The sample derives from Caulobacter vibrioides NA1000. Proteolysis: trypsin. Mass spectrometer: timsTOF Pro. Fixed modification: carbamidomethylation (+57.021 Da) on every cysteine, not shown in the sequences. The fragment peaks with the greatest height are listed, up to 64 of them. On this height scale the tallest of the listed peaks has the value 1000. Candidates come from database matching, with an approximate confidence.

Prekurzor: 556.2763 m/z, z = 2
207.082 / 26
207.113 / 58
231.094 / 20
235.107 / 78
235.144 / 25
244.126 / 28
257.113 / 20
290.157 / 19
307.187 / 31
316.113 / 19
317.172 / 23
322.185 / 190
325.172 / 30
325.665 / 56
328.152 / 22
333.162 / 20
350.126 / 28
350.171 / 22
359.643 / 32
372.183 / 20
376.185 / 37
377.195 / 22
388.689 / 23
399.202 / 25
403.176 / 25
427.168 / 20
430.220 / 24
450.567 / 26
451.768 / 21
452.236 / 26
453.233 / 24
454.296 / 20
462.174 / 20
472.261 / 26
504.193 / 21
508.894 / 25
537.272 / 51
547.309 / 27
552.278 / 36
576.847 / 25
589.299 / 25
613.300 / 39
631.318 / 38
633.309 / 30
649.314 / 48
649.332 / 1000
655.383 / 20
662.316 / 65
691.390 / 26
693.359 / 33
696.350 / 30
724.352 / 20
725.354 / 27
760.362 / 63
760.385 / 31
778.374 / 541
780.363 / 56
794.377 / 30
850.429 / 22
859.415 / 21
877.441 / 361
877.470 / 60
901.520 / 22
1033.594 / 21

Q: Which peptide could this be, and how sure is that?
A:
#1 SFVEPTEFR, 0.99

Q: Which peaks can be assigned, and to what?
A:
ion	m/z
a2	207.113
b2	235.107
y2	322.185
y5 2+	325.172
internal EPT	328.152
internal FVE	376.185
y7-H2O 2+	430.220
y4	552.278
y5-H2O	631.318
y5	649.332
y6-H2O	760.362
y6	778.374
y7	877.441